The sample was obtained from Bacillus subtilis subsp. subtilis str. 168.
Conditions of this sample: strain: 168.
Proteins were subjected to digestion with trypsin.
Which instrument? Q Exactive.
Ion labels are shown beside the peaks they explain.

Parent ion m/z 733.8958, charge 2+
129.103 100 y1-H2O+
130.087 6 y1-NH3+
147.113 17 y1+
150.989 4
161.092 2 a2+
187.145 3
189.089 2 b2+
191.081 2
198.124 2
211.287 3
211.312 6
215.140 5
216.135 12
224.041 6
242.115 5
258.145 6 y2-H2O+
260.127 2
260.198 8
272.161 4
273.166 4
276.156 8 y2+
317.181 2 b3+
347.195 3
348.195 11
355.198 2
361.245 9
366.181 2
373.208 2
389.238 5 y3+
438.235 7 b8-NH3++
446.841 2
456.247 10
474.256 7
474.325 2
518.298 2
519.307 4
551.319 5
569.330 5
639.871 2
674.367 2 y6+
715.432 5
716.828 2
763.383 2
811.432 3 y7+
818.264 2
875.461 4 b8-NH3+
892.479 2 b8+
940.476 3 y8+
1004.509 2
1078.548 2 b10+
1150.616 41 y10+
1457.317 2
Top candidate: TSKPLEHVADIEK
Match confidence: 0.99
Other candidates: none close
Mass error: -0.4 ppm
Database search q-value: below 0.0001
Residues whose order the peaks leave open: T1-S2, P4-L5, A9-D10